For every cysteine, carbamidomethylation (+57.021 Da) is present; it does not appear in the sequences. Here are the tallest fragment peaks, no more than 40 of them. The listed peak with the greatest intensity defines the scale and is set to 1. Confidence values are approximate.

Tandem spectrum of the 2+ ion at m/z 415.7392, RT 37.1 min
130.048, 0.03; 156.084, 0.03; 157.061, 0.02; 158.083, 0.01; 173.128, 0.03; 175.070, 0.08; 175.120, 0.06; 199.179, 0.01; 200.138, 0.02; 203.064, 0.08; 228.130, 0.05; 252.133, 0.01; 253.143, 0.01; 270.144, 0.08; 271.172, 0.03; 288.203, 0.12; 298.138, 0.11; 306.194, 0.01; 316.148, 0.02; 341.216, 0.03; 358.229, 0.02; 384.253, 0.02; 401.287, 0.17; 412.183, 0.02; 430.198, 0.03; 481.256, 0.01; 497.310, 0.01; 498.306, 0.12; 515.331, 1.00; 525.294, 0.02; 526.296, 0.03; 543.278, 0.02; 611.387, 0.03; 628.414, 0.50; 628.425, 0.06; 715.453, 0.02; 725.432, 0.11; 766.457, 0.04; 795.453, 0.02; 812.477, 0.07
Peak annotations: 515.331 (y_4); 628.414 (y_5); 401.287 (y_3); 288.203 (y_2); 498.306 (y_4-17); 298.138 (b_3-18); 175.070 (a_2); 203.064 (b_2); 175.120 (y_1); 341.216 (int INL); 271.172 (y_2-17); 430.198 (b_4); 611.387 (y_5-17); 412.183 (b_4-18); 316.148 (b_3); 358.229 (y_6^2+); 543.278 (b_5); 715.453 (y_6); 384.253 (y_3-17); 306.194 (y_5-17^2+)
Top hit: DSINLLR, probability 0.99
Chemical formula: C35H63N11O12
Error: -2.3 ppm
Share of listed intensity explained: 78%
Cleavages seen: 6 of 6
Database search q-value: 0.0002
Source protein: Low-density lipoprotein receptor-related protein 2 (Lrp2, A2ARV4)
Organism: Mus musculus
Order not shown by the fragments: none

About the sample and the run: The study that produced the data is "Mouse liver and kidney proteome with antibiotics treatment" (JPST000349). Source organism: Mus musculus. Recorded for this sample: material: kidney. The protease here was trypsin. The spectra were recorded on TripleTOF 5600.